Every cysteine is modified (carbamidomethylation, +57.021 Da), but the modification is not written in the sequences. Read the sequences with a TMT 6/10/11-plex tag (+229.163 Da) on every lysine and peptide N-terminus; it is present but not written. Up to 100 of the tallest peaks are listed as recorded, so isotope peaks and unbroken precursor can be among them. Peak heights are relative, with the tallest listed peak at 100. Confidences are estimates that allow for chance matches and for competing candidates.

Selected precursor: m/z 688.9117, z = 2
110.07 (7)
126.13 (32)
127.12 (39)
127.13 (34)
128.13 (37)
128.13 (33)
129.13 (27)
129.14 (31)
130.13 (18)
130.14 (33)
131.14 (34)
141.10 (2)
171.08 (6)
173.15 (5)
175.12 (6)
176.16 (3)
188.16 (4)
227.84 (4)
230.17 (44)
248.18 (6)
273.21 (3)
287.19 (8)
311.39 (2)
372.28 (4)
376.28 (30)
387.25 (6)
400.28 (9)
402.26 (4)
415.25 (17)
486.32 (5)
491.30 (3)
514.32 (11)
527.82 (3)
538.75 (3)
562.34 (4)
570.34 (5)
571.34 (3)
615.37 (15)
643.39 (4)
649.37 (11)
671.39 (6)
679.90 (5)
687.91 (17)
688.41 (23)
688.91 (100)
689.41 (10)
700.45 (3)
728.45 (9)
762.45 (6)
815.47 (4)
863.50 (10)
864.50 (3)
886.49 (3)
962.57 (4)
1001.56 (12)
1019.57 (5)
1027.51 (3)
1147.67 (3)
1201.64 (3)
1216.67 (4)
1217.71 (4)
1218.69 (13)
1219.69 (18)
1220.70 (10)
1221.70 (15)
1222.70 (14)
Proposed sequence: GQVTISADK (confidence 0.99)
Molecular formula: C54[13C]8H107N13[15N]2O19
Calculated monoisotopic mass: 1375.8077 Da
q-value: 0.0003
Protein match: Immunoglobulin heavy variable 5-51 (IGHV5-51, A0A0C4DH38)
Position in protein: 85-93
Protein's organism: Homo sapiens
Specificity: one end was not made by the enzyme
Peak identities: 376.28 -> y1 | 491.30 -> y2 | 562.34 -> y3 | 649.37 -> y4 | 762.45 -> y5 | 863.50 -> y6 | 962.57 -> y7 | 287.19 -> b1 | 415.25 -> b2 | 514.32 -> b3 | 615.37 -> b4 | 728.45 -> b5 | 815.47 -> b6 | 1001.56 -> b8 | 387.25 -> a2 | 486.32 -> a3 | 679.90 -> p-H2O++ | 688.91 -> p++ | 230.17 -> cleaved tag | 126.13 -> tag reporter | 127.12 -> tag reporter | 127.13 -> tag reporter | 128.13 -> tag reporter | 128.13 -> tag reporter | 129.13 -> tag reporter | 129.14 -> tag reporter | 130.13 -> tag reporter | 130.14 -> tag reporter | 131.14 -> tag reporter | 689.41 -> p++ iso1

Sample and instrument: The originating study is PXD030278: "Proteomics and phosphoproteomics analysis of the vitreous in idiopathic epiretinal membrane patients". Taxonomy: Homo sapiens. Vitreous lysed with protease and phosphatase inhibitors, acetone-precipitated, trypsin-digested, TMT-labelled, high-pH RP fractionated into 9 fractions, IMAC phosphopeptide enrichment; nanoLC-MS/MS on Orbitrap Exploris 480 with FAIMS, DDA HCD. Sample conditions: material: vitreous humor. The digest was prepared with trypsin. Precursors were fragmented using HCD; instrument: Orbitrap Exploris 480.